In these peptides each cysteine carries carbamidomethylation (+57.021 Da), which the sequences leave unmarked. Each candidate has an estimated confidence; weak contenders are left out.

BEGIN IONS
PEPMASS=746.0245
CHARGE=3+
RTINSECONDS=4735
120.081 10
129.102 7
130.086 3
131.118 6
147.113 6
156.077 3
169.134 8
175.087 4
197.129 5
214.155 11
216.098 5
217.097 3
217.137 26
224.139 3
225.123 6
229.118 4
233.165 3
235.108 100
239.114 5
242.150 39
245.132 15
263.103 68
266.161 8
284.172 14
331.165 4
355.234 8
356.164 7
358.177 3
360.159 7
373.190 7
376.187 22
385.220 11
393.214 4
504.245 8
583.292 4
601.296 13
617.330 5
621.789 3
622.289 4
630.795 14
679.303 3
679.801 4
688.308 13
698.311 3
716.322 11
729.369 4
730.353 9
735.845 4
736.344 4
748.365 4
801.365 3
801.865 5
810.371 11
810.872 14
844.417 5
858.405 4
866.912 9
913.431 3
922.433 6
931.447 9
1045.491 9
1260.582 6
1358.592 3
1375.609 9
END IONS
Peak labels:
  147.113 y1 +K
  284.172 y2 +H
  385.220 y3 +T
  601.296 y5 +SE
  716.322 y6 +D
  844.417 y7 +K
  931.447 y8 +S
  1045.491 y9 +N
  1260.582 y11 +SQ
  630.795 y11^2
  1375.609 y12 +D
  688.308 y12^2
  810.371 y14^2 +MI
  866.912 y15^2 +L
  263.103 b2 +DF
  376.187 b3 +L
  504.245 b4 +Q
  617.330 b5 +L
  748.365 b6 +M
  129.102 y1-H2O
  130.086 y1-NH3
  266.161 y2-H2O
  698.311 y6-H2O
  913.431 y8-H2O
  621.789 y11-H2O^2
  1358.592 y12-NH3
  679.303 y12-H2O^2
  679.801 y12-NH3^2
  735.845 y13-H2O^2
  736.344 y13-NH3^2
  801.365 y14-H2O^2
  801.865 y14-NH3^2
  858.405 y15-NH3^2
  922.433 y16-NH3^2
  358.177 b3-H2O
  730.353 b6-H2O
  235.108 a2
  214.155 int LQ-CO
  216.098 int SQ
  217.137 int LM-CO
  229.118 int ID
  239.114 int TH
  242.150 int LQ
  245.132 int LM
  355.234 int LQL
  360.159 int MID
  373.190 int QLM
  120.081 Imm-F
  622.289 y11-H2O^2+i
  810.872 y14^2+i
Candidate peptides:
1. DFLQLMIDSQNSKDSETHK, 99%
Modifications: none; Molecular formula: C94H150N26O35S; Precursor error: +1.7 ppm; Bonds covered: 15 of 18; Protein: Cytochrome P450 3A7 (CYP3A7, P24462); Residues whose order the peaks leave open: D1-F2, S9-Q10, S15-E16

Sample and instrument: The sample was sourced from Homo sapiens. Peptides were fragmented with HCD.